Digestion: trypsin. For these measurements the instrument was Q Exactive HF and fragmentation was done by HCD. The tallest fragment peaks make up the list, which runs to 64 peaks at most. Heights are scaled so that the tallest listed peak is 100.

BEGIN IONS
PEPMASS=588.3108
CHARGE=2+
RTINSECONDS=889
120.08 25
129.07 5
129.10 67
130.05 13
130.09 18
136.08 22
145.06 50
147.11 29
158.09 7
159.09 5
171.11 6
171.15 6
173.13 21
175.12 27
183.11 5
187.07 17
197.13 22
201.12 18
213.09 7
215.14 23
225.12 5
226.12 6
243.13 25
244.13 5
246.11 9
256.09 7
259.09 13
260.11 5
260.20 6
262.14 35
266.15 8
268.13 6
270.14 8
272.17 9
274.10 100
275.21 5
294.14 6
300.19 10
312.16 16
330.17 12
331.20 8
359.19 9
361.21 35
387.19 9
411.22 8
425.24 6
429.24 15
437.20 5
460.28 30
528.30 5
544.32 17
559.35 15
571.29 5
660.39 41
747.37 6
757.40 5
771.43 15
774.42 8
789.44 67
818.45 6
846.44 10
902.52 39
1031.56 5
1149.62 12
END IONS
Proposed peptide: SGEIETVVVDK 0.99
Molecular formula: C50H86N12O20
Calculated mass: 1174.6081 Da
Error: -0.9 ppm
Explained intensity: 70%
Backbone bonds with an ion: 9 of 10
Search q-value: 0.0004
Observed mass: 1174.607 Da
Order taken from the database: S1-G2
Labelled peaks: 129.10 y1-18; 130.09 y1-17; 145.06 b2; 147.11 y1; 173.13 int(TV-28); 183.11 int(TV-18); 187.07 int(GE); 201.12 int(TV); 215.14 int(EI-28); 225.12 int(EI-18); 243.13 int(EI); 244.13 y2-18; 246.11 a3; 256.09 b3-18; 262.14 y2; 274.10 b3; 300.19 int(TVV); 312.16 int(ETV-18); 330.17 int(ETV); 359.19 a4; 361.21 y3; 387.19 b4; 429.24 int(ETVV); 460.28 y4; 559.35 y5; 660.39 y6; 771.43 y7-18; 789.44 y7; 902.52 y8; 1031.56 y9